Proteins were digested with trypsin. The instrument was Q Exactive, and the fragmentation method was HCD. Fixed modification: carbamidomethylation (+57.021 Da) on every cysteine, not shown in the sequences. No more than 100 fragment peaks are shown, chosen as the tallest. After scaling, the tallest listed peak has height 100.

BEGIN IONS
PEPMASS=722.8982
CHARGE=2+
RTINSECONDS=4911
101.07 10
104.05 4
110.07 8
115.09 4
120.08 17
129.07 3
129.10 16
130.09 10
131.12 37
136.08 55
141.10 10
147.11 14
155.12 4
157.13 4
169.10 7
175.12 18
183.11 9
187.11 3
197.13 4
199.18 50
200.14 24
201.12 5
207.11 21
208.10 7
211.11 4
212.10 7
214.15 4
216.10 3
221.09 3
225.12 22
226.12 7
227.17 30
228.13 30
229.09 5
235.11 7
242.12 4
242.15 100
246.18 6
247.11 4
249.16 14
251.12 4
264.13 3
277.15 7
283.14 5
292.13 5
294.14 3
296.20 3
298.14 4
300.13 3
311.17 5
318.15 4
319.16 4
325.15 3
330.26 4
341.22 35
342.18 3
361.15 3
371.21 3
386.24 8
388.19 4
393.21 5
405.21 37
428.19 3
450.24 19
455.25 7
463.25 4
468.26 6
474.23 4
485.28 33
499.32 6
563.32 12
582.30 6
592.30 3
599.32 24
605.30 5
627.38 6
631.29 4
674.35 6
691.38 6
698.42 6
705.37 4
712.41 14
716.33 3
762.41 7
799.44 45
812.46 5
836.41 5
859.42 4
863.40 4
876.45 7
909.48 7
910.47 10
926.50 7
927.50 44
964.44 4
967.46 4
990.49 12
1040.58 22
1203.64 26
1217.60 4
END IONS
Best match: LQYLQSINPNVR [very strong]
Precursor error: -1.1 ppm
Cleavages seen: 8 of 11
Precursor neutral mass: 1443.782 Da
Residues whose order the peaks leave open: L1-Q2, P9-V11
Fragment assignments: 242.15 (b2) | 136.08 (imm Y) | 799.44 (y7) | 927.50 (y8) | 405.21 (b3) | 485.28 (y4) | 228.13 (internal IN) | 1203.64 (y10) | 599.32 (y5) | 200.14 (internal IN-CO) | 225.12 (b2-NH3) | 1040.58 (y9) | 175.12 (y1) | 249.16 (internal YL-CO) | 712.41 (y6) | 910.47 (y8-NH3) | 101.07 (imm Q) | 183.11 (internal SI-H2O) | 212.10 (internal NP) | 455.25 (y8-H2O 2+) | 277.15 (internal YL) | 468.26 (y4-NH3) | 582.30 (y5-NH3) | 292.13 (internal QY) | 311.17 (internal PNV) | 201.12 (internal SI) | 388.19 (b3-NH3) | 214.15 (a2) | 264.13 (internal QY-CO) | 216.10 (internal QS) | 371.21 (y3-NH3)